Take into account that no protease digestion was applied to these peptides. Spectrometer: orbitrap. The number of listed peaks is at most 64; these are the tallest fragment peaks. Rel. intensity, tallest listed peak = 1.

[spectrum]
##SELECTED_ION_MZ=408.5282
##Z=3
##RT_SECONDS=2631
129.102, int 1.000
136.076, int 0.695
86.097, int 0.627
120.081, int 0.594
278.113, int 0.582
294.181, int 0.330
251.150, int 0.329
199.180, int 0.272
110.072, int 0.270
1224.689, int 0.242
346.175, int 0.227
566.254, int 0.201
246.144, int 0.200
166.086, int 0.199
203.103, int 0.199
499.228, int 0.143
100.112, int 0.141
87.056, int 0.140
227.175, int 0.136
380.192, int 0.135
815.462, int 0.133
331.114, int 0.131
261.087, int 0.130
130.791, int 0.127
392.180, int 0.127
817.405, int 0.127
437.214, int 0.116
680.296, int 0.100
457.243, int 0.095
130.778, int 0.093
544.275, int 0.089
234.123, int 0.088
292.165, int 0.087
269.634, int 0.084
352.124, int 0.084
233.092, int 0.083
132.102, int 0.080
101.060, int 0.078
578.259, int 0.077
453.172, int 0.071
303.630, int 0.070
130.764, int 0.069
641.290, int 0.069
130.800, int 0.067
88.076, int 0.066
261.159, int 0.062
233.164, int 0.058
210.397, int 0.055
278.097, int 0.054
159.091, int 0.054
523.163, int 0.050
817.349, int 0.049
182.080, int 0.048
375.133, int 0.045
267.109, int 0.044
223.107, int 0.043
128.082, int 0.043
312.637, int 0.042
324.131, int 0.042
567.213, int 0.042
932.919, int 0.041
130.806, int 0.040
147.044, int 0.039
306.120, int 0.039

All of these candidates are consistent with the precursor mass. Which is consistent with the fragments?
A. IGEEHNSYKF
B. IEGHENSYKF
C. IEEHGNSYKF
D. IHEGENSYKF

Answer: D, IHEGENSYKF. Matching the b and y ions to the spectrum gives 6 for A, 7 for B, 6 for C and 9 for D.

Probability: 99%
Annotation:
- 86.10: imm. L/I
- 87.06: imm. N
- 110.07: imm. H
- 120.08: imm. F
- 136.08: imm. Y
- 166.09: y(1)
- 251.15: b(2)
- 294.18: y(2)
- 306.12: internal HEG-H2O
- 324.13: internal HEG
- 380.19: b(3)
- 437.21: b(4)
- 453.17: internal HEGE
- 457.24: y(3)
- 544.28: y(4)
- 566.25: b(5)
- 641.29: y(5)-NH3
- 680.30: b(6)